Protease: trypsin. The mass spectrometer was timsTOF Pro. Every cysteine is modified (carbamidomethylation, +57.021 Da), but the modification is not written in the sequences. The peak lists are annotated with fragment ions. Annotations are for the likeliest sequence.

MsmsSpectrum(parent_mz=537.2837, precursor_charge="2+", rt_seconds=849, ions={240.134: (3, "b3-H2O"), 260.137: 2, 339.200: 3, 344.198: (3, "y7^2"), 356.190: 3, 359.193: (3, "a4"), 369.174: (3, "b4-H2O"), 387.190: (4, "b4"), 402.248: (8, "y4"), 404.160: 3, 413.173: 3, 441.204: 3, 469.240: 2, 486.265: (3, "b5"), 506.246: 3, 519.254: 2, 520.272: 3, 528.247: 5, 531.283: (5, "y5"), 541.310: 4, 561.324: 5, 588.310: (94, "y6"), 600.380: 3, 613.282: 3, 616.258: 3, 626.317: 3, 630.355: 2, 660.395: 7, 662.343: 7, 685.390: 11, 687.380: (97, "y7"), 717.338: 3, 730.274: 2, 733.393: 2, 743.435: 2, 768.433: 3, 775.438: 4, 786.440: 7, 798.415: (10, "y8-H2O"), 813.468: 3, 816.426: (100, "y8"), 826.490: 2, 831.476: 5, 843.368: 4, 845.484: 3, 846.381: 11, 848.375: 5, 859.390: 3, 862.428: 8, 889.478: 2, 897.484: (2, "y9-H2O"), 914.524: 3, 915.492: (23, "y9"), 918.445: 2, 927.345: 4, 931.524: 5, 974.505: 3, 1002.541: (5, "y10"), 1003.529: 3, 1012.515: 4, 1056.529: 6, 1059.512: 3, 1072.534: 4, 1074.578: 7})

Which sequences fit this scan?
1. ASVEVGEGGLR (prob. 0.99)

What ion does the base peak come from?
m/z 816.426 is due to y8, that is, the last 8 residues (EVGEGGLR), charge 1+.

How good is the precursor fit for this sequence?
The m/z calculates to 537.2829, so the error is +1.5 ppm.

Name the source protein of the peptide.
Mitochondrial Carrier (MC) Family (AM587_10010951, W2IVK9), residues 187 to 197.